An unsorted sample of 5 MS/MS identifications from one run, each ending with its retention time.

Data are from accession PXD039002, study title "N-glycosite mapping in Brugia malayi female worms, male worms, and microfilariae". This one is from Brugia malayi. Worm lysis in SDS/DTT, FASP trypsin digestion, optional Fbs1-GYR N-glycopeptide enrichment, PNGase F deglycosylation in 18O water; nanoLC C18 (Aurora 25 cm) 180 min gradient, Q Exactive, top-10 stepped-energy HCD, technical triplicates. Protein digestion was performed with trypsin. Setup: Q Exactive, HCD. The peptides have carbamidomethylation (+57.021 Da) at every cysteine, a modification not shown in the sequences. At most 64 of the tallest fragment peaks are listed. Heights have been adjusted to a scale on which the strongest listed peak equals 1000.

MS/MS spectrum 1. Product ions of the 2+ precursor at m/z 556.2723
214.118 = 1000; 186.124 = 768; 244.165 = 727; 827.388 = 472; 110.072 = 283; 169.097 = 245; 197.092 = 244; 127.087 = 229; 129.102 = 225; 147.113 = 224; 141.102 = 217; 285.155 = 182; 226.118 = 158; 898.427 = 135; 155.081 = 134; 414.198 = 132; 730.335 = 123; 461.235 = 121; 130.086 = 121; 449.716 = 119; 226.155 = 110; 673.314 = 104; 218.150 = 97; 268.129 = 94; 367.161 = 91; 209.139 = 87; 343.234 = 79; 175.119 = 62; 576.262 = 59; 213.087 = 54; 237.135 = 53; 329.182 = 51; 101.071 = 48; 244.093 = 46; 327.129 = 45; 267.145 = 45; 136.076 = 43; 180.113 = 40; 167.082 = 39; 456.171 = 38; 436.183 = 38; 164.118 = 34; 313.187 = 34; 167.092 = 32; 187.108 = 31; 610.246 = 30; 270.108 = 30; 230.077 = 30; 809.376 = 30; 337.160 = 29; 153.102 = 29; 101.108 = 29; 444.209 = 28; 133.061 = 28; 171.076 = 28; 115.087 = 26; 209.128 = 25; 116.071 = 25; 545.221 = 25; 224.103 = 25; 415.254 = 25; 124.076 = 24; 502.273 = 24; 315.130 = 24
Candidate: NVAPGPN[Deamidated]NEAK
Posterior probability: 98%
Close rivals: -
Ions assigned:
214.118 = 1000 [b2]; 186.124 = 768 [a2]; 244.165 = 727 [?]; 827.388 = 472 [y8]; 110.072 = 283 [?]; 169.097 = 245 [internal AP]; 197.092 = 244 [b2-NH3]; 127.087 = 229 [internal PG-CO]; 129.102 = 225 [y1-H2O]; 147.113 = 224 [y1]; 141.102 = 217 [internal AP-CO]; 285.155 = 182 [b3]; 226.118 = 158 [internal APG]; 898.427 = 135 [y9]; 155.081 = 134 [internal PG]; 414.198 = 132 [y8²⁺]; 730.335 = 123 [y7]; 461.235 = 121 [y4]; 130.086 = 121 [y1-NH3]; 449.716 = 119 [y9²⁺]; 226.155 = 110 [?]; 673.314 = 104 [y6]; 218.150 = 97 [y2]; 268.129 = 94 [b3-NH3]; 367.161 = 91 [internal PGPN[Deamidated]]; 209.139 = 87 [?]; 343.234 = 79 [?]; 175.119 = 62 [?]; 576.262 = 59 [y5]; 213.087 = 54 [internal PN[Deamidated]]; 237.135 = 53 [?]; 329.182 = 51 [y3-H2O]; 101.071 = 48 [?]; 244.093 = 46 [internal NE]; 327.129 = 45 [internal PN[Deamidated]N]; 267.145 = 45 [b3-H2O]; 136.076 = 43 [?]; 180.113 = 40 [?]; 167.082 = 39 [?]; 456.171 = 38 [internal PN[Deamidated]NE]; 436.183 = 38 [?]; 164.118 = 34 [?]; 313.187 = 34 [?]; 167.092 = 32 [?]; 187.108 = 31 [?]; 610.246 = 30 [internal PGPN[Deamidated]NE]; 270.108 = 30 [internal GPN[Deamidated]]; 230.077 = 30 [internal N[Deamidated]N]; 809.376 = 30 [y8-H2O]; 337.160 = 29 [y6²⁺]; 153.102 = 29 [?]; 101.108 = 29 [imm K]; 444.209 = 28 [y4-NH3]; 133.061 = 28 [?]; 171.076 = 28 [?]; 115.087 = 26 [?]; 209.128 = 25 [?]; 116.071 = 25 [?]; 545.221 = 25 [?]; 224.103 = 25 [?]; 415.254 = 25 [?]; 124.076 = 24 [?]; 502.273 = 24 [?]; 315.130 = 24 [internal NEA]
Elution time: 25.1 minutes

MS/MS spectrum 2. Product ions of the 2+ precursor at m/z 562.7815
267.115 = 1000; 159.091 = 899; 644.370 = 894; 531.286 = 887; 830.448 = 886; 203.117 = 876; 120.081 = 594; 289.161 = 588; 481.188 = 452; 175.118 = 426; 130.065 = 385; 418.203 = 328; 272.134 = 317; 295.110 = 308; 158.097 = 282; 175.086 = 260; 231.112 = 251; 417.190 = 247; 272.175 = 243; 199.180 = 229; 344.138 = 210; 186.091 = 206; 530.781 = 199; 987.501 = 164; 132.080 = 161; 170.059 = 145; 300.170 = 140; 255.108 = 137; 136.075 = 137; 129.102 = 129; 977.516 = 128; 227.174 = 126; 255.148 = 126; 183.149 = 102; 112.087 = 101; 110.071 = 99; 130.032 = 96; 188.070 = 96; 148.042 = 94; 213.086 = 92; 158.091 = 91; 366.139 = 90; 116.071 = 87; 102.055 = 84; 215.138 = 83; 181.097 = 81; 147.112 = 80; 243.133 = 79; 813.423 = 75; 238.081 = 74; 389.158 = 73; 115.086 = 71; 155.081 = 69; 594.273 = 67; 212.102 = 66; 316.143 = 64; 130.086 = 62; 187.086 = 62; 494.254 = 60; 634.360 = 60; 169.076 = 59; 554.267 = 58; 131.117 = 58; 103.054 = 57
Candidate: M[Oxidation]FWLLENR
Posterior probability: 99%
Close rivals: -
Ions assigned:
267.115 = 1000 [a2]; 159.091 = 899 [imm W]; 644.370 = 894 [y5]; 531.286 = 887 [y4]; 830.448 = 886 [y6]; 203.117 = 876 [?]; 120.081 = 594 [imm F]; 289.161 = 588 [y2]; 481.188 = 452 [b3]; 175.118 = 426 [y1]; 130.065 = 385 [?]; 418.203 = 328 [y3]; 272.134 = 317 [y2-NH3]; 295.110 = 308 [b2]; 158.097 = 282 [?]; 175.086 = 260 [?]; 231.112 = 251 [b2-CH4SO]; 417.190 = 247 [b3-CH4SO]; 272.175 = 243 [internal WL-CO]; 199.180 = 229 [internal LL-CO]; 344.138 = 210 [?]; 186.091 = 206 [?]; 530.781 = 199 [p-CH4SO²⁺]; 987.501 = 164 [?]; 132.080 = 161 [?]; 170.059 = 145 [?]; 300.170 = 140 [internal WL]; 255.108 = 137 [?]; 136.075 = 137 [?]; 129.102 = 129 [?]; 977.516 = 128 [y7]; 227.174 = 126 [internal LL]; 255.148 = 126 [?]; 183.149 = 102 [?]; 112.087 = 101 [imm R-NH3]; 110.071 = 99 [?]; 130.032 = 96 [?]; 188.070 = 96 [?]; 148.042 = 94 [?]; 213.086 = 92 [?]; 158.091 = 91 [y1-NH3]; 366.139 = 90 [?]; 116.071 = 87 [?]; 102.055 = 84 [imm E]; 215.138 = 83 [internal LE-CO]; 181.097 = 81 [?]; 147.112 = 80 [?]; 243.133 = 79 [internal LE]; 813.423 = 75 [y6-NH3]; 238.081 = 74 [?]; 389.158 = 73 [?]; 115.086 = 71 [?]; 155.081 = 69 [?]; 594.273 = 67 [b4]; 212.102 = 66 [?]; 316.143 = 64 [?]; 130.086 = 62 [?]; 187.086 = 62 [?]; 494.254 = 60 [?]; 634.360 = 60 [?]; 169.076 = 59 [?]; 554.267 = 58 [p-NH3²⁺]; 131.117 = 58 [?]; 103.054 = 57 [?]
Elution time: 82.7 minutes

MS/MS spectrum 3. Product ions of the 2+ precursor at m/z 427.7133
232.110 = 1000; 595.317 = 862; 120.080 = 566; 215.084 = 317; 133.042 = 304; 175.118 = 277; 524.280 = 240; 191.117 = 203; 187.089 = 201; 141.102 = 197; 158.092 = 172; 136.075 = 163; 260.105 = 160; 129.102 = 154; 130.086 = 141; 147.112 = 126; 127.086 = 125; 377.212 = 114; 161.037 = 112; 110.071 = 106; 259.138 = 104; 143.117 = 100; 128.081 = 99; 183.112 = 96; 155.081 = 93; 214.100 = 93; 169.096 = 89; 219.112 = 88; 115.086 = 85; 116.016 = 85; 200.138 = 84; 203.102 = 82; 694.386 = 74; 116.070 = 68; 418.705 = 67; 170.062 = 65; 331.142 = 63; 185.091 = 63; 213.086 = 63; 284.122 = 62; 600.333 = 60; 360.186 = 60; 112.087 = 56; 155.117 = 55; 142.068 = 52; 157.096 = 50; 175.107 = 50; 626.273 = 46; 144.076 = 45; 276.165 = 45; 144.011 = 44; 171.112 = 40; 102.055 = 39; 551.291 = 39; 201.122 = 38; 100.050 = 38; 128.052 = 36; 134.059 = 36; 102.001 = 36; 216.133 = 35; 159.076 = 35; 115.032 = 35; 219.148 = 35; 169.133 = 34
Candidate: CVAFTTR
Posterior probability: 99%
Close rivals: -
Ions assigned:
232.110 = 1000 [a2]; 595.317 = 862 [y5]; 120.080 = 566 [imm F]; 215.084 = 317 [?]; 133.042 = 304 [a1]; 175.118 = 277 [y1]; 524.280 = 240 [y4]; 191.117 = 203 [internal AF-CO]; 187.089 = 201 [?]; 141.102 = 197 [?]; 158.092 = 172 [y1-NH3]; 136.075 = 163 [?]; 260.105 = 160 [b2]; 129.102 = 154 [?]; 130.086 = 141 [?]; 147.112 = 126 [?]; 127.086 = 125 [?]; 377.212 = 114 [y3]; 161.037 = 112 [?]; 110.071 = 106 [?]; 259.138 = 104 [y2-NH3]; 143.117 = 100 [internal VA-CO]; 128.081 = 99 [?]; 183.112 = 96 [?]; 155.081 = 93 [?]; 214.100 = 93 [?]; 169.096 = 89 [?]; 219.112 = 88 [internal AF]; 115.086 = 85 [?]; 116.016 = 85 [?]; 200.138 = 84 [?]; 203.102 = 82 [internal TT]; 694.386 = 74 [y6]; 116.070 = 68 [?]; 418.705 = 67 [p-H2O²⁺]; 170.062 = 65 [?]; 331.142 = 63 [b3]; 185.091 = 63 [internal TT-H2O]; 213.086 = 63 [?]; 284.122 = 62 [?]; 600.333 = 60 [?]; 360.186 = 60 [y3-NH3]; 112.087 = 56 [imm R-NH3]; 155.117 = 55 [?]; 142.068 = 52 [?]; 157.096 = 50 [?]; 175.107 = 50 [internal TT-CO]; 626.273 = 46 [?]; 144.076 = 45 [?]; 276.165 = 45 [y2]; 144.011 = 44 [?]; 171.112 = 40 [internal VA]; 102.055 = 39 [?]; 551.291 = 39 [?]; 201.122 = 38 [?]; 100.050 = 38 [?]; 128.052 = 36 [?]; 134.059 = 36 [?]; 102.001 = 36 [?]; 216.133 = 35 [?]; 159.076 = 35 [?]; 115.032 = 35 [?]; 219.148 = 35 [?]; 169.133 = 34 [?]
Elution time: 34.8 minutes

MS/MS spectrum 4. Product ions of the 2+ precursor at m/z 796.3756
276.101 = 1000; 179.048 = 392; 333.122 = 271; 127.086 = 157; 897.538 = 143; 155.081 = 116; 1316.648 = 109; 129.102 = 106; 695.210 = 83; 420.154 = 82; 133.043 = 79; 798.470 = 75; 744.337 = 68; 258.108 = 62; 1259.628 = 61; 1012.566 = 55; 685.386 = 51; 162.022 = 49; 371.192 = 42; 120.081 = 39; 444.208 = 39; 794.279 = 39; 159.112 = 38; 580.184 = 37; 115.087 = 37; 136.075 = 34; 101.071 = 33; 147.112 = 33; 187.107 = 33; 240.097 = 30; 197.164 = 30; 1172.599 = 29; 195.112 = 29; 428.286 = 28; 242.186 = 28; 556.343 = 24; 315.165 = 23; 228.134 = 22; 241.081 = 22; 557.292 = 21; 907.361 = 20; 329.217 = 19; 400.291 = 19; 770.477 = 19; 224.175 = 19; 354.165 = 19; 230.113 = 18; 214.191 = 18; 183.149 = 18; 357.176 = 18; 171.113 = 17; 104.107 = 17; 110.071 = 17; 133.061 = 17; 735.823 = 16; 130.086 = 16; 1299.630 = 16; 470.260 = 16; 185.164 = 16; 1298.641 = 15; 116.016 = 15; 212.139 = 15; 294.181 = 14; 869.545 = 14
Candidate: KLSVQELVDCSGPC
Posterior probability: 99%
Close rivals: -
Ions assigned:
276.101 = 1000 [y2]; 179.048 = 392 [y1]; 333.122 = 271 [y3]; 127.086 = 157 [internal GP-CO]; 897.538 = 143 [b8]; 155.081 = 116 [internal GP]; 1316.648 = 109 [b12]; 129.102 = 106 [?]; 695.210 = 83 [y6]; 420.154 = 82 [y4]; 133.043 = 79 [imm C(cam)]; 798.470 = 75 [b7]; 744.337 = 68 [?]; 258.108 = 62 [internal QE]; 1259.628 = 61 [b11]; 1012.566 = 55 [b9]; 685.386 = 51 [b6]; 162.022 = 49 [?]; 371.192 = 42 [internal QEL]; 120.081 = 39 [?]; 444.208 = 39 [internal SVQE]; 794.279 = 39 [y7]; 159.112 = 38 [internal SV-CO]; 580.184 = 37 [y5]; 115.087 = 37 [?]; 136.075 = 34 [?]; 101.071 = 33 [imm Q]; 147.112 = 33 [?]; 187.107 = 33 [internal SV]; 240.097 = 30 [internal QE-H2O]; 197.164 = 30 [?]; 1172.599 = 29 [b10]; 195.112 = 29 [?]; 428.286 = 28 [b4]; 242.186 = 28 [b2]; 556.343 = 24 [b5]; 315.165 = 23 [internal SVQ]; 228.134 = 22 [internal VQ]; 241.081 = 22 [?]; 557.292 = 21 [?]; 907.361 = 20 [y8]; 329.217 = 19 [b3]; 400.291 = 19 [a4]; 770.477 = 19 [a7]; 224.175 = 19 [b2-H2O]; 354.165 = 19 [?]; 230.113 = 18 [internal QE-CO]; 214.191 = 18 [a2]; 183.149 = 18 [?]; 357.176 = 18 [internal VQE]; 171.113 = 17 [?]; 104.107 = 17 [?]; 110.071 = 17 [?]; 133.061 = 17 [?]; 735.823 = 16 [?]; 130.086 = 16 [?]; 1299.630 = 16 [b12-NH3]; 470.260 = 16 [internal VQEL]; 185.164 = 16 [?]; 1298.641 = 15 [b12-H2O]; 116.016 = 15 [?]; 212.139 = 15 [?]; 294.181 = 14 [?]; 869.545 = 14 [a8]
Elution time: 72.0 minutes

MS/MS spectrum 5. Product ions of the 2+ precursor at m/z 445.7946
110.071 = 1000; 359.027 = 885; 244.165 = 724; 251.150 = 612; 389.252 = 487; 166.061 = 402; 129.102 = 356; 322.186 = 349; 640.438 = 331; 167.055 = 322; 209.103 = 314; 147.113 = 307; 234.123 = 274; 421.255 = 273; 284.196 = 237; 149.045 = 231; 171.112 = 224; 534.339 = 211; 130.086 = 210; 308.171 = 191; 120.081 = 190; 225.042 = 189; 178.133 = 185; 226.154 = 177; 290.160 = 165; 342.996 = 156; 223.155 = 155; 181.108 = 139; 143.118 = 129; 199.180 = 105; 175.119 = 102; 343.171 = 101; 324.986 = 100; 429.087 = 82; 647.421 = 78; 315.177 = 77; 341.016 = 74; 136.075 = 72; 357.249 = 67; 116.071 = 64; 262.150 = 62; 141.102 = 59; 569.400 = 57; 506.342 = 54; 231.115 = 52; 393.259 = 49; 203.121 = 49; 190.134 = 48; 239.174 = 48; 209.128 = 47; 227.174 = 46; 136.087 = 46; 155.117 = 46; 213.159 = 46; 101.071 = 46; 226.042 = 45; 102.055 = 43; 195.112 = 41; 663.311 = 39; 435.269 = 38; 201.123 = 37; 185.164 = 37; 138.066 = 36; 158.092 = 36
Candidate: IHAVLLPK
Posterior probability: 99%
Close rivals: -
Ions assigned:
110.071 = 1000 [imm H]; 359.027 = 885 [?]; 244.165 = 724 [y2]; 251.150 = 612 [b2]; 389.252 = 487 [y7²⁺]; 166.061 = 402 [?]; 129.102 = 356 [y1-H2O]; 322.186 = 349 [b3]; 640.438 = 331 [y6]; 167.055 = 322 [?]; 209.103 = 314 [internal HA]; 147.113 = 307 [y1]; 234.123 = 274 [?]; 421.255 = 273 [b4]; 284.196 = 237 [internal AVL]; 149.045 = 231 [?]; 171.112 = 224 [internal AV]; 534.339 = 211 [b5]; 130.086 = 210 [y1-NH3]; 308.171 = 191 [internal HAV]; 120.081 = 190 [?]; 225.042 = 189 [?]; 178.133 = 185 [?]; 226.154 = 177 [y2-H2O]; 290.160 = 165 [?]; 342.996 = 156 [?]; 223.155 = 155 [a2]; 181.108 = 139 [internal HA-CO]; 143.118 = 129 [internal AV-CO]; 199.180 = 105 [internal LL-CO]; 175.119 = 102 [?]; 343.171 = 101 [?]; 324.986 = 100 [?]; 429.087 = 82 [?]; 647.421 = 78 [b6]; 315.177 = 77 [?]; 341.016 = 74 [?]; 136.075 = 72 [?]; 357.249 = 67 [y3]; 116.071 = 64 [?]; 262.150 = 62 [?]; 141.102 = 59 [?]; 569.400 = 57 [y5]; 506.342 = 54 [a5]; 231.115 = 52 [?]; 393.259 = 49 [a4]; 203.121 = 49 [?]; 190.134 = 48 [?]; 239.174 = 48 [?]; 209.128 = 47 [?]; 227.174 = 46 [internal LL]; 136.087 = 46 [?]; 155.117 = 46 [?]; 213.159 = 46 [internal VL]; 101.071 = 46 [?]; 226.042 = 45 [?]; 102.055 = 43 [?]; 195.112 = 41 [?]; 663.311 = 39 [?]; 435.269 = 38 [?]; 201.123 = 37 [?]; 185.164 = 37 [internal VL-CO]; 138.066 = 36 [?]; 158.092 = 36 [?]
Elution time: 43.4 minutes